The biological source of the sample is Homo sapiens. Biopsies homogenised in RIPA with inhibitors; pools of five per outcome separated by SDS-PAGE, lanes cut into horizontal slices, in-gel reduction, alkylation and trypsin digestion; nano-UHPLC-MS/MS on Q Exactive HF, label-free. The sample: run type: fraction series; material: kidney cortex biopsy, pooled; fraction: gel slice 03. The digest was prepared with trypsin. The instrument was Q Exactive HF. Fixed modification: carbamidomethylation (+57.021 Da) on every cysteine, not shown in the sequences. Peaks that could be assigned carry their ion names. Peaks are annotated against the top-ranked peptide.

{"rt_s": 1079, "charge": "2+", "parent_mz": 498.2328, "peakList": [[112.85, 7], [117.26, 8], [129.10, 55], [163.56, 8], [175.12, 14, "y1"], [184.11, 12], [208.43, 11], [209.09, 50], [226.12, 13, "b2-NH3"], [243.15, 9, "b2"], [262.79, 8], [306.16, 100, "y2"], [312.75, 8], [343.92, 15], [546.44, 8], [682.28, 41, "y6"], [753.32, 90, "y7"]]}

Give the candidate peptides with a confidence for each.
NKASSSDMR (confident, 99%)

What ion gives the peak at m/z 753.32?
Identity of m/z 753.32: y7 - the last 7 residues (ASSSDMR), charge 1+.